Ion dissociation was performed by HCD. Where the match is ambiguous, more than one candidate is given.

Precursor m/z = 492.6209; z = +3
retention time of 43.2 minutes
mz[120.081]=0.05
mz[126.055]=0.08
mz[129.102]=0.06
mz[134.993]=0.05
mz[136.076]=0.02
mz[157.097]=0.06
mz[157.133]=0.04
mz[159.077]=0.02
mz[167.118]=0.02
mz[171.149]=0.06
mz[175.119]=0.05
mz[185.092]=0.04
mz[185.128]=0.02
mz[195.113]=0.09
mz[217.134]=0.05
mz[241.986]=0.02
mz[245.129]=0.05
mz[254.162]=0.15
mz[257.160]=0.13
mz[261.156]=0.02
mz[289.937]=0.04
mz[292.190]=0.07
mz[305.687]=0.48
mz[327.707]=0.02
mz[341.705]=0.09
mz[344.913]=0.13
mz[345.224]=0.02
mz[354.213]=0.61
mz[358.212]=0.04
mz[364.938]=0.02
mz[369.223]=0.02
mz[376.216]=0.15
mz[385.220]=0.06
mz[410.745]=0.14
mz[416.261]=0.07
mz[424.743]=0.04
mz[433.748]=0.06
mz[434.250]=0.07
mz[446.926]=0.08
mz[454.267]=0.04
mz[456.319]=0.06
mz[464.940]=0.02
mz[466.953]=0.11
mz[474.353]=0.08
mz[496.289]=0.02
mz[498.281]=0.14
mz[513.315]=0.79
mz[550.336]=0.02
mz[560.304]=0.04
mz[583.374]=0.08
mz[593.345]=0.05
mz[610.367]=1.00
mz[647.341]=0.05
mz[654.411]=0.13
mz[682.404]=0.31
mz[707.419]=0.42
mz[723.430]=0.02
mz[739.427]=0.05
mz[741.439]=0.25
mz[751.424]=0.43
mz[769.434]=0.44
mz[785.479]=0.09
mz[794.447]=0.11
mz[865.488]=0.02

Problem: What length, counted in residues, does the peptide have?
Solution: Residues: 14.

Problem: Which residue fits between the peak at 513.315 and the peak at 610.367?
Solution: Taking the difference yields 97.052, in agreement with proline (P), residue mass 97.053.

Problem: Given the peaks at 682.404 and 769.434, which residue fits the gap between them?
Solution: The distance between the peaks is 87.030, which fits the residue mass of serine (S), 87.032.

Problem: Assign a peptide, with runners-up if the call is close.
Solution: PRPFLASPPPALGR (0.99)

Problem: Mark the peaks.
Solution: 175.119: y1 | 345.224: y3 | 416.261: y4 | 513.315: y5 | 257.160: y5 2+ | 610.367: y6 | 305.687: y6 2+ | 707.419: y7 | 354.213: y7 2+ | 794.447: y8 | 865.488: y9 | 254.162: b2 | 498.281: b4 | 682.404: b6 | 341.705: b6 2+ | 769.434: b7 | 385.220: b7 2+ | 433.748: b8 2+ | 496.289: y5-NH3 | 751.424: b7-H2O | 376.216: b7-H2O 2+ | 424.743: b8-H2O 2+ | 654.411: a6 | 741.439: a7 | 157.097: int. SP-CO | 157.133: int. LA-CO | 159.077: int. AS | 167.118: int. PP-CO | 185.092: int. SP | 185.128: int. LA | 195.113: int. PP | 217.134: int. PF-CO | 245.129: int. PF | 358.212: int. PFL | 120.081: imm F

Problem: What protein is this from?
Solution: Voltage-dependent calcium channel beta subunit-associated regulatory protein (CBARP, Q8N350), residues 372 to 385.